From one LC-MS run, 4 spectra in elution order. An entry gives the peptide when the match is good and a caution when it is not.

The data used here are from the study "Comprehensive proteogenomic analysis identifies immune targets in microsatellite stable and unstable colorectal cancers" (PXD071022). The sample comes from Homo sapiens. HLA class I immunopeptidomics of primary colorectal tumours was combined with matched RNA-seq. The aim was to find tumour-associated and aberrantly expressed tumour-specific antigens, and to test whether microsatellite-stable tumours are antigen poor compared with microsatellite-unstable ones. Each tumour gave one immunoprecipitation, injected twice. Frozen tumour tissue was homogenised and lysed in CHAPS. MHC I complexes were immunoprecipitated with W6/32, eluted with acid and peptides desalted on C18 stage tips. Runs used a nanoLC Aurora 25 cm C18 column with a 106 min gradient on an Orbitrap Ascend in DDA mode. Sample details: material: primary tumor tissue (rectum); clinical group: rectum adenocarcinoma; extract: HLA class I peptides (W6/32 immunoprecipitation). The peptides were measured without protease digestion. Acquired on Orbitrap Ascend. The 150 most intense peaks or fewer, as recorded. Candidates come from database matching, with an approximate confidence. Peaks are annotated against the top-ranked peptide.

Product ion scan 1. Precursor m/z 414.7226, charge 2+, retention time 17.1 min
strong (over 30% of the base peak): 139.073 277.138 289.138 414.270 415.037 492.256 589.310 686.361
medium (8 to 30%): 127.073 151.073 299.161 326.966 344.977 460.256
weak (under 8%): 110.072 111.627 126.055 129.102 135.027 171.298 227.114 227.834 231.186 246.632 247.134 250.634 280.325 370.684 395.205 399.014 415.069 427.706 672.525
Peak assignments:
110.07: immonium H
227.11: y2
246.63: y5²⁺
395.21: y4
460.26: int PPPPA
492.26: y5
589.31: y6
686.36: y7
Top hit: AAPPPPAHA 98%
Elemental formula: C38H57N11O10 | Theoretical neutral mass: 827.4290 Da | Precursor mass error: +2.0 ppm | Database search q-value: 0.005 | Protein match: Cbp/p300-interacting transactivator 4 (CITED4, Q96RK1)

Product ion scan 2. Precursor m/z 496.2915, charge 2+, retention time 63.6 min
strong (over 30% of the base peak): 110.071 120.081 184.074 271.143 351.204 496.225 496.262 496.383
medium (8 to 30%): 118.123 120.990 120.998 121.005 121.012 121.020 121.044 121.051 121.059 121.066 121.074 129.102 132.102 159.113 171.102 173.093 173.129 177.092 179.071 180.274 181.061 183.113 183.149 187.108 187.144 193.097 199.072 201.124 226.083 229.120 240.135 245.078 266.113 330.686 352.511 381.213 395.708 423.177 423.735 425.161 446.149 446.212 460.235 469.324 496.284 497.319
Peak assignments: -
Top hit: none found

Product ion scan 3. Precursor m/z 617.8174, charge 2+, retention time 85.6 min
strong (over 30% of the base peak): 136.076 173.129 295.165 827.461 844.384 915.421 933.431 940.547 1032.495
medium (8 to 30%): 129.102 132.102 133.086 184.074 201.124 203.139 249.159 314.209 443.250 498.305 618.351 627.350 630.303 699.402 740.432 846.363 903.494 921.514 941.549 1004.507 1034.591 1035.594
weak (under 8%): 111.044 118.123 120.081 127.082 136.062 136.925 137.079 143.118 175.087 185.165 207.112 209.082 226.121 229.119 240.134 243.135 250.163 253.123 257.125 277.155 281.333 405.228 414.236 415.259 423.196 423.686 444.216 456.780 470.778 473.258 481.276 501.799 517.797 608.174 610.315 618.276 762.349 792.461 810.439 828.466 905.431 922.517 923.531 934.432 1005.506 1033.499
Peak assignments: -
Top hit: not identified
Seems to contain ions of: SLLEKQQIYL, charge 2, m/z 617.86; its peaks: y1 132.10, b2 201.12, y2 295.17, b3 314.21, b4 443.25, b6 699.40, y6 792.46, b7 827.46, b8 940.55, y8 1034.59

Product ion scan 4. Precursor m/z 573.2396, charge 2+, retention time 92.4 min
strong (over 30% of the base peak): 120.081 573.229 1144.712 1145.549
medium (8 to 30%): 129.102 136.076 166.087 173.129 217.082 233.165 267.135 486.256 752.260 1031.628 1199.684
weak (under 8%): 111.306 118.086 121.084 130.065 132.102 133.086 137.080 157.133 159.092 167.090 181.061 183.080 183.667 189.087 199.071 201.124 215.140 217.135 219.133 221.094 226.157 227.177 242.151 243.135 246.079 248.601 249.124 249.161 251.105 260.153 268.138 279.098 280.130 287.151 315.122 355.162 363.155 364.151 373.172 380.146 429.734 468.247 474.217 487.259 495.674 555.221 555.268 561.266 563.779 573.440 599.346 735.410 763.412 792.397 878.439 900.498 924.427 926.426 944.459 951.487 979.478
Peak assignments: -
Top hit: no peptide assigned